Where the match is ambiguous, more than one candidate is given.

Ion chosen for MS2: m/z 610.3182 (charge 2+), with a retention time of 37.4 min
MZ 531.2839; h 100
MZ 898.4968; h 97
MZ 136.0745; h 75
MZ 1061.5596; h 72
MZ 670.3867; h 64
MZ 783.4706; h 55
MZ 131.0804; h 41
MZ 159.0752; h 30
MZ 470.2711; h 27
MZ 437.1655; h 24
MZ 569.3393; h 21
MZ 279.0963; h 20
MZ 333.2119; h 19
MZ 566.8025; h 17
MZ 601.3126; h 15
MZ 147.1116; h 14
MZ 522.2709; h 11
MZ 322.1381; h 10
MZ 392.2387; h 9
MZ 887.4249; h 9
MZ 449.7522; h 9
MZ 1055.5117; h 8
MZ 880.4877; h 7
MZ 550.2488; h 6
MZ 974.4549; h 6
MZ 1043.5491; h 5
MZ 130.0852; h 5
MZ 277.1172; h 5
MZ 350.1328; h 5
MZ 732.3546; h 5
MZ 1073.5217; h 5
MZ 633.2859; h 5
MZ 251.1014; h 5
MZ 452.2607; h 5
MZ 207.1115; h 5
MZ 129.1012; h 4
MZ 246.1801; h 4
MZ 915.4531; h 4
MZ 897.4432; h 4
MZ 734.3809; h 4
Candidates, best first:
1) SAYDLTVHSVK 99%
PTMs: none
Monoisotopic mass: 1218.6245 Da
Intensity explained: 96%
Backbone bonds with an ion: 10 of 10
Measured neutral mass: 1218.622 Da
Residues the ladder does not order: none
Fragment matches:
ion	m/z
y9++	531.28
y8	898.50
Imm-Y	136.07
y9	1061.56
y6	670.39
y7	783.47
a2	131.08
b2	159.08
y4	470.27
b4	437.17
y5	569.34
YD internal	279.10
y3	333.21
y10++	566.80
precursor-H2O++	601.31
y1	147.11
b3	322.14
y7++	392.24
b8	887.42
y8++	449.75
b10-H2O	1055.51
y8-H2O	880.49
b5	550.25
b9	974.45
y9-H2O	1043.55
y1-NH3	130.09
AYD internal	350.13
b7-H2O	732.35
b10	1073.52
b6-H2O	633.29
YD-CO internal	251.10
y4-H2O	452.26
y1-H2O	129.10
y2	246.18

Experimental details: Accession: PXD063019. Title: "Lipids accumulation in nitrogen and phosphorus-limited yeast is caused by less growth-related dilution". The study's record names Yarrowia lipolytica and Rhodotorula toruloides. Sample conditions: strain: IFO0880; material: cells; method: label-free data-dependent acquisition, Orbitrap Fusion Lumos. Proteolysis was carried out with trypsin. Fragmentation method: HCD.